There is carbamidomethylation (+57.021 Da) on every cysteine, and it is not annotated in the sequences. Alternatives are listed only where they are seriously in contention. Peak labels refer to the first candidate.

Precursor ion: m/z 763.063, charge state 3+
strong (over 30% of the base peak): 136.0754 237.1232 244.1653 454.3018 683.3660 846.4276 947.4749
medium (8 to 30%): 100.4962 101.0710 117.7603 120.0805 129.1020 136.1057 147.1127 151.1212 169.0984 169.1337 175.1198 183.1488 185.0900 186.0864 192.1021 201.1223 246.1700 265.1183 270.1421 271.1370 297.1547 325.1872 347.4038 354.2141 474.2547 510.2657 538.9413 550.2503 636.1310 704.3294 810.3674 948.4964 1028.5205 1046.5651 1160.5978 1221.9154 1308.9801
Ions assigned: y1 = 147.11, y2 = 244.17, y4 = 454.30, y7 = 683.37, y8 = 846.43, y9 = 947.47, y9^2 = 474.25, y10 = 1046.57, y11 = 1160.60, b2 = 265.12, y1-H2O = 129.10, a2 = 237.12, int QG = 186.09, int VT = 201.12, int PVQ = 325.19, int PVQQG = 510.27, Q immonium = 101.07, Y immonium = 136.08
Suggested sequence: YTPVQQGPVGVNVTYGGDPIPK at M+1
Probability: 75%
Other contenders: YTPVQQ[Deamidated]GPVGVNVTYGGDPIPK (5%); YTPVQ[Deamidated]QGPVGVNVTYGGDPIPK (5%)
Protein: Filamin-A (FLNA, P21333) | Protein's organism: Homo sapiens

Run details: Sample origin: Homo sapiens. Conditions of this sample: strain: primary HUVEC; material: umbilical vein endothelial cells; mixed conditions: Rickettsia conorii infected vs LPS stimulated. Proteolysis was carried out with trypsin. Fragmentation mode: HCD.